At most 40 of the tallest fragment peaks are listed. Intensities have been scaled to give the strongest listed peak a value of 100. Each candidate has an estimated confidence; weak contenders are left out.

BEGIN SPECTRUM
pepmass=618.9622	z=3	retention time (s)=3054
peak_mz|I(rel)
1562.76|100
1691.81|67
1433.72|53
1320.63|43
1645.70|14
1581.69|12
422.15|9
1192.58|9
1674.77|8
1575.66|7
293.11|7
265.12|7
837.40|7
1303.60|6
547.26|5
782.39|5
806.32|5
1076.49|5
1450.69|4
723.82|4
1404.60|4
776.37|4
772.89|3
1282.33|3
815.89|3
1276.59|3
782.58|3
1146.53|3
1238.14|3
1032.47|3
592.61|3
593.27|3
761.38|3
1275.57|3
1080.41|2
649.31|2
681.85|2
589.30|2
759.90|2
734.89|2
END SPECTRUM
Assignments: no assignments
Possible sequences: unassigned

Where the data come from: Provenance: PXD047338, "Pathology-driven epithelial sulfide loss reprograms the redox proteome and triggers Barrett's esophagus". The sample was obtained from Homo sapiens. Conditions of this sample: material: esophageal biopsy. Proteins were subjected to digestion with trypsin. Tandem mass spectra were obtained on timsTOF Pro 2.